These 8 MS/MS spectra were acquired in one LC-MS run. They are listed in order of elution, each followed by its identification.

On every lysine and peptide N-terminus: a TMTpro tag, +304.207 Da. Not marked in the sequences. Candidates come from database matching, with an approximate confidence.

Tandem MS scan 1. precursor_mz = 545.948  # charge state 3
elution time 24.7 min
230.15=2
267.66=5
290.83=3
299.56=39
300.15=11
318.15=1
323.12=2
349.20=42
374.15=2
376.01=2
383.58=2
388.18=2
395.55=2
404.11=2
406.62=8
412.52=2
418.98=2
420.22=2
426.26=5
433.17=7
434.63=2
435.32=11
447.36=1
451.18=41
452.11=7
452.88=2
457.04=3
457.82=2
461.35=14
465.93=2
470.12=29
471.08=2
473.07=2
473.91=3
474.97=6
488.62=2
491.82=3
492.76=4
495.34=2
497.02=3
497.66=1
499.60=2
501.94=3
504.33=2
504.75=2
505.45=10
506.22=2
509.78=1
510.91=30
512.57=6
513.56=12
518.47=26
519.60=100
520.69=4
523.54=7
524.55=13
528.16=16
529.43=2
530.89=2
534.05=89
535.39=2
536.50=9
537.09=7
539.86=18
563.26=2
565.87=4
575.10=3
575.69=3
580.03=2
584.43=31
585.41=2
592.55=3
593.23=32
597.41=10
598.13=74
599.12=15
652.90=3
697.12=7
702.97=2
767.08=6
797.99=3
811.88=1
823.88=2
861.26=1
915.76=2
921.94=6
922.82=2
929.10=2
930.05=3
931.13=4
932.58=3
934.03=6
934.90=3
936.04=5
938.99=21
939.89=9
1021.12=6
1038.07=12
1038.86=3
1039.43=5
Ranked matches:
1. NM[Oxidation]SNGDVM[Oxidation]K (firm, 99%)
PTMs: oxidation on M2 and oxidation on M8; Calculated monoisotopic mass: 1634.8253 Da; Explained intensity: 58%; Cleavages seen: 6 of 8
Marked peaks: 299.56 [y2++], 349.20 [y3++], 406.62 [y4++], 418.98 [b1], 435.32 [y5++], 451.18 [y1], 452.11 [y1 M+1], 461.35 [b6-H2O++], 470.12 [b6++], 510.91 [b7-H2O++], 519.60 [b7++], 539.86 [p-H2O+++], 584.43 [b8-H2O++], 593.23 [b8++], 598.13 [y2], 599.12 [y2 M+1], 697.12 [y3], 767.08 [b4], 938.99 [b6], 939.89 [b6 M+1], 1038.07 [b7]

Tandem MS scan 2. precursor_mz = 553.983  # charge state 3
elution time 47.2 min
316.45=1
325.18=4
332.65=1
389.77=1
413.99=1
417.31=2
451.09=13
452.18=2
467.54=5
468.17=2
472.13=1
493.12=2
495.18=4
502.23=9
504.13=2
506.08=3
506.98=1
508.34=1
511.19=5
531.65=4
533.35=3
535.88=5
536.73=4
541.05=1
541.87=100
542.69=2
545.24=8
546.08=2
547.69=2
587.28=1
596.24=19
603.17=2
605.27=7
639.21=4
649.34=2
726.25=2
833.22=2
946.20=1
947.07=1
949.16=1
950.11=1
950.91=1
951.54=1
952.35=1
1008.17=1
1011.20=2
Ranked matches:
1. GTAIGETSSTK (good, 90%)
PTMs: only the fixed ones; Calculated monoisotopic mass: 1658.9336 Da; Explained intensity: 25%; Cleavages seen: 2 of 10
Marked peaks: 451.09 [y1], 452.18 [y1 M+1], 502.23 [b8-H2O++], 511.19 [b8++], 596.24 [b10-H2O++], 605.27 [b10++], 639.21 [y3]

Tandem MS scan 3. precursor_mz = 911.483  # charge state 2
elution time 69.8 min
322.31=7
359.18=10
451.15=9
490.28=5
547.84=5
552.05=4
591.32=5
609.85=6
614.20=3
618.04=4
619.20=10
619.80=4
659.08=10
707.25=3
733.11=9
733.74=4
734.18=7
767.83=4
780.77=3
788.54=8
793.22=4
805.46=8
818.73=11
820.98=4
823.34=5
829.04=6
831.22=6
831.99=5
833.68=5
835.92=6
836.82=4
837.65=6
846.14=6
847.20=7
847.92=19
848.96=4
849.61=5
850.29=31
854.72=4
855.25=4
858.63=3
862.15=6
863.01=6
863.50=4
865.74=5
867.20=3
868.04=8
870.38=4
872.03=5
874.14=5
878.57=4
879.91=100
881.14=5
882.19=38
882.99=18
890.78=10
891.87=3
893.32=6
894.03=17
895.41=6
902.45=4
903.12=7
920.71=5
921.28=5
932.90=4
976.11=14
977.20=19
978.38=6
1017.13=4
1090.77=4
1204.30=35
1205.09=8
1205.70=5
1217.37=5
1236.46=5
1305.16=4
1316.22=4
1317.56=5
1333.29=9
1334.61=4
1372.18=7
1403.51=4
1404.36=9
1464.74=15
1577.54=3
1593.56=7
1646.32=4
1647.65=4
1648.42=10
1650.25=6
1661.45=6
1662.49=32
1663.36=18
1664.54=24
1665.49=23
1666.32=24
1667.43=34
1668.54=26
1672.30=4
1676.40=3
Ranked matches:
1. NAENISSQSVEIAR (good, 90%)
PTMs: only the fixed ones; Calculated monoisotopic mass: 1820.9553 Da; Explained intensity: 7%; Cleavages seen: 8 of 13
Marked peaks: 359.18 [y3], 490.28 [b2], 591.32 [a3], 619.20 [b3], 733.11 [b4], 976.11 [y9], 1317.56 [b10-NH3], 1334.61 [b10], 1403.51 [y13], 1647.65 [b13]

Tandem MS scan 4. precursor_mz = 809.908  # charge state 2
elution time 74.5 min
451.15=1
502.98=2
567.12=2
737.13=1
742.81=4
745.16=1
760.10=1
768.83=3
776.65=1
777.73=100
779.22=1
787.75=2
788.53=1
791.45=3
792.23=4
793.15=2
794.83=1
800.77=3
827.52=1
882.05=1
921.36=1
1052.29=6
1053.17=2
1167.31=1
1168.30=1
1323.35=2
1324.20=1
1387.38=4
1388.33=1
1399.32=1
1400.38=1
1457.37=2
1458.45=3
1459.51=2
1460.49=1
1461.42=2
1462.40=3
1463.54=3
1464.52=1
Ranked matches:
1. M[Oxidation]DAVLAYSTDGR (good, 90%)
PTMs: oxidation on M1; Calculated monoisotopic mass: 1617.7993 Da; Explained intensity: 10%; Cleavages seen: 2 of 11
Marked peaks: 567.12 [b2], 800.77 [p-H2O++], 1052.29 [y10], 1053.17 [y10 M+1], 1387.38 [b10], 1388.33 [b10 M+1]

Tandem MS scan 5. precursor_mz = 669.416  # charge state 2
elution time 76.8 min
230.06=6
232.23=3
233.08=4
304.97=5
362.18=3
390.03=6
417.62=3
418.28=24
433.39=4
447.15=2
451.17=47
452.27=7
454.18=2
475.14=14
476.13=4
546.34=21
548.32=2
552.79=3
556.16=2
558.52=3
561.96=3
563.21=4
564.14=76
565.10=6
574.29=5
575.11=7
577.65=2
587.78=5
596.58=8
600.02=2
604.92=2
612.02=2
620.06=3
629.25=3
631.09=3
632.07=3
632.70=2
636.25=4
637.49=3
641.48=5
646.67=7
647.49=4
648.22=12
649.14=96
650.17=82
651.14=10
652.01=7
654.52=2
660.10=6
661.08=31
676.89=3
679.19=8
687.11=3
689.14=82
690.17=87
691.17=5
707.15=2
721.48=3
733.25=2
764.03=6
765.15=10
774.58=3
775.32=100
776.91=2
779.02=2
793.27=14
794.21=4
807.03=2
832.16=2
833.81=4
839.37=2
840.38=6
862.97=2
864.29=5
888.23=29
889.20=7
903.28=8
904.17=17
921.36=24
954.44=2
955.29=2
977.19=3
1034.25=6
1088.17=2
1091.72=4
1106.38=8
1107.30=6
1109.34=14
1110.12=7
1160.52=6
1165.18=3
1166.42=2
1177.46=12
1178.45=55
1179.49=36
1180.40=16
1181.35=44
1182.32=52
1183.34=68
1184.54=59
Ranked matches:
1. GIVDPTK (good, 90%)
PTMs: only the fixed ones; Calculated monoisotopic mass: 1336.8211 Da; Explained intensity: 22%; Cleavages seen: 5 of 6
Marked peaks: 362.18 [b1], 447.15 [a2], 451.17 [y1], 452.27 [y1 M+1], 475.14 [b2], 476.13 [b2 M+1], 546.34 [a3], 556.16 [b3-H2O], 574.29 [b3], 649.14 [y3], 661.08 [p-NH3++], 689.14 [b4]

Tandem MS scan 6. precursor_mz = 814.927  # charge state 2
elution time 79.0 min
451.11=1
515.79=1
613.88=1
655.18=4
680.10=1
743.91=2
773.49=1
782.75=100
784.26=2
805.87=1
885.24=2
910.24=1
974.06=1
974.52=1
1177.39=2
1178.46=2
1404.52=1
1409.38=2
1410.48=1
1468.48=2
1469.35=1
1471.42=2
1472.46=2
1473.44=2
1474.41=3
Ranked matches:
1. M[Oxidation]YETEGFK (good, 90%)
PTMs: oxidation on M1; Calculated monoisotopic mass: 1627.8413 Da; Explained intensity: 8%; Cleavages seen: 4 of 7
Marked peaks: 451.11 [y1], 655.18 [y3], 885.24 [y5], 1177.39 [y7], 1178.46 [b7]

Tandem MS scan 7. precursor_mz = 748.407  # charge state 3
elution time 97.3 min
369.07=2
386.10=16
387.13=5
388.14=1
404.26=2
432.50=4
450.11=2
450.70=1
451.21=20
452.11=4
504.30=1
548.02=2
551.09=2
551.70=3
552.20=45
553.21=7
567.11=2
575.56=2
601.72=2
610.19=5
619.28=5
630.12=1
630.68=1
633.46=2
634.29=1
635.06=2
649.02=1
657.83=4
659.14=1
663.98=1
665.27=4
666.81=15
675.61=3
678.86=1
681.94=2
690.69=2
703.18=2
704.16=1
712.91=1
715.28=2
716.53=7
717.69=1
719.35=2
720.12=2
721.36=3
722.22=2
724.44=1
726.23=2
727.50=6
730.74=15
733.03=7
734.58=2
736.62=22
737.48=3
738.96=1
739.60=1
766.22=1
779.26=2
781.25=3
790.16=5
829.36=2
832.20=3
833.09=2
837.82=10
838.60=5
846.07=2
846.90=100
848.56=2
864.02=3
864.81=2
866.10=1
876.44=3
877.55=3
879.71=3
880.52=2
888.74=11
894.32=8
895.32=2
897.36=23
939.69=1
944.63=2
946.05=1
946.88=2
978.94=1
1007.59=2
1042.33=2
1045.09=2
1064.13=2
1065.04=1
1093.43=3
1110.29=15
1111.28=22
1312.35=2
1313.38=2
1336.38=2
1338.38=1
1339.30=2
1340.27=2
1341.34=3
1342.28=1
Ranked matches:
1. M[Oxidation]LNNANNGSIDNLTK (good, 90%)
PTMs: oxidation on M1; Calculated monoisotopic mass: 2242.1873 Da; Explained intensity: 45%; Cleavages seen: 5 of 14
Marked peaks: 451.21 [y1], 552.20 [y2], 553.21 [y2 M+1], 633.46 [y9++], 665.27 [y3], 666.81 [b10-NH3++ or b10-H2O++], 837.82 [b13-H2O++ or b13-NH3++], 846.90 [b13++], 876.44 [y5-H2O], 894.32 [y5], 895.32 [y5 M+1], 897.36 [b14++]

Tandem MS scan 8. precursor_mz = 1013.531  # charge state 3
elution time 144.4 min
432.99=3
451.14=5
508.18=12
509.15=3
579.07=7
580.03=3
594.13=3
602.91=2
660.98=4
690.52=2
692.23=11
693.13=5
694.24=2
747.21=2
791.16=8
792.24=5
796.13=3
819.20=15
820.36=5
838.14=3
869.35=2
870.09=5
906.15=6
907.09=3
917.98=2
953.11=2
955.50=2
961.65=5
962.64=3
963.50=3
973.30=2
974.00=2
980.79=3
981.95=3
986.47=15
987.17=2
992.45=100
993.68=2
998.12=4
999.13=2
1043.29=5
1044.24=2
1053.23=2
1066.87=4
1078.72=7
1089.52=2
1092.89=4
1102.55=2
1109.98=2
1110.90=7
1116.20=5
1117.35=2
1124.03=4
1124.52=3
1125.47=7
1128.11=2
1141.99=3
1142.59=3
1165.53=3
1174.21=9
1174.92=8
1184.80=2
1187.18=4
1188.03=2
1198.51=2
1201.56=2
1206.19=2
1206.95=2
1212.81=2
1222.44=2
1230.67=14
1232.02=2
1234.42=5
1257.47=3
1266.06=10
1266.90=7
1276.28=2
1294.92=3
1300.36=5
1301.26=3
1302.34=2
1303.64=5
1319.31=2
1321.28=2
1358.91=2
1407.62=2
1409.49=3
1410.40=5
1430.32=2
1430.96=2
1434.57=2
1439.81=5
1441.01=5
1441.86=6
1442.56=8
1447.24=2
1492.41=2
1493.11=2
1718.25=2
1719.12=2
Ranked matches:
1. QLGSEPAEAIM[Oxidation]VGDNYHDVLAGK (firm, 99%)
PTMs: oxidation on M11; Calculated monoisotopic mass: 3037.5676 Da; Explained intensity: 33%; Cleavages seen: 13 of 22
Marked peaks: 451.14 [y1], 508.18 [y2], 509.15 [y2 M+1], 579.07 [y3], 580.03 [y3 M+1], 692.23 [y4], 693.13 [y4 M+1], 791.16 [y5], 792.24 [y5 M+1], 796.13 [y12++], 819.20 [b5], 820.36 [b5 M+1], 906.15 [y6], 907.09 [y6 M+1], 1043.29 [y7], 1044.24 [y7 M+1], 1066.87 [b17++], 1116.20 [b8], 1117.35 [b8 M+1], 1174.21 [b19++], 1174.92 [y19++], 1230.67 [b20++], 1266.06 [b21++], 1300.36 [b10], 1301.26 [b10 M+1], 1492.41 [y11]

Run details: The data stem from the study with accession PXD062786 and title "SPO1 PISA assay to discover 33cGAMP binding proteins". This one is from Bacillus phage SPO1. Experimental condition: material: phage-infected cell lysate; extract: soluble protein after heat treatment (PISA); multiplexed conditions: buffer control, 3′3′-cGAMP 200 µM, 3′3′-cGG 200 µM; heat gradient 48–58 °C. The proteins underwent trypsin digestion. Note that the data were acquired on Orbitrap Eclipse with CID fragmentation. Expect fragment mass errors of up to 0.5 m/z.